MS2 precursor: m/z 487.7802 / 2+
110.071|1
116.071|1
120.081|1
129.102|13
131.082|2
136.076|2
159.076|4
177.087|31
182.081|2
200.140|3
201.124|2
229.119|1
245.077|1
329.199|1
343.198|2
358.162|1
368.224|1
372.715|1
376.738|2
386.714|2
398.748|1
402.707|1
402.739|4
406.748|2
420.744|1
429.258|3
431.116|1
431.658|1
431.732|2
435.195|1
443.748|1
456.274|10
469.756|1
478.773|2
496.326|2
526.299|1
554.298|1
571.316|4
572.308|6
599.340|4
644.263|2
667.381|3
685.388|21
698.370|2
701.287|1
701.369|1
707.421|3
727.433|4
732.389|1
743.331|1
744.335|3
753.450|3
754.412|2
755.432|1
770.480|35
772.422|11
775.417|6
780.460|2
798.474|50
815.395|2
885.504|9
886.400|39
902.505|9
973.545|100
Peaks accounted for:
177.087 y2
775.417 y7
200.140 b2
572.308 b5
685.388 b6
343.198 b6^2
798.474 b7
885.504 b8
159.076 y2-H2O
443.748 y8-NH3^2
554.298 b5-H2O
667.381 b6-H2O
780.460 b7-H2O
770.480 a7
478.773 precursor-H2O^2
358.162 EDL internal
Shortlist:
1. AKKEDLISA (very strong, 99%)
Chemical formula: C42H75N11O15; Calculated mass: 973.5444 Da; Error: +1.5 ppm; Intensity explained: 40%; Bonds covered: 5 of 8; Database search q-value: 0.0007; Protein match: Ribosome maturation protein SBDS (SBDS, Q9Y3A5); Species: Homo sapiens; Order taken from the database: A1-K2, K3-D5

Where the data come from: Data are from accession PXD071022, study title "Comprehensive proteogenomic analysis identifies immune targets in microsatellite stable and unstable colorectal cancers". The sample material stems from Homo sapiens. Recorded for this sample: material: primary tumor tissue (colon); clinical group: colorectal adenocarcinoma; extract: HLA class I peptides (W6/32 immunoprecipitation). There was no protease digestion in this experiment. Instrument used: Orbitrap Ascend.